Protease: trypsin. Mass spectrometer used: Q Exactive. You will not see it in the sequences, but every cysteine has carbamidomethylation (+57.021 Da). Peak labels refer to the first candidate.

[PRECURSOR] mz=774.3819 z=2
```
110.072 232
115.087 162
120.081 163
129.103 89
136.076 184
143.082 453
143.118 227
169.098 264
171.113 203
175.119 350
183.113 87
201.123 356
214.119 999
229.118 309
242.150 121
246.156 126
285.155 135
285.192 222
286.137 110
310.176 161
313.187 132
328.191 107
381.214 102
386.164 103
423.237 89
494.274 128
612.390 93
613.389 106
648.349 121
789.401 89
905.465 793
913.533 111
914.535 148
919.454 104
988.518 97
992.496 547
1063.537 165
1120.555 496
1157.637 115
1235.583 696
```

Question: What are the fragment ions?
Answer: 115.087 a(2), 120.081 imm F, 143.082 b(2), 143.118 internal-AV-CO, 171.113 internal-AV, 175.119 y(1), 214.119 b(3), 242.150 internal-AAV, 285.192 a(4), 313.187 b(4), 423.237 y(3), 494.274 y(4), 905.465 y(7), 992.496 y(8), 1063.537 y(9), 1120.555 y(10), 1235.583 y(11)

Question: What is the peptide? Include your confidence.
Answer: AAAVDGASPWQAFTR
Estimated probability: 0.99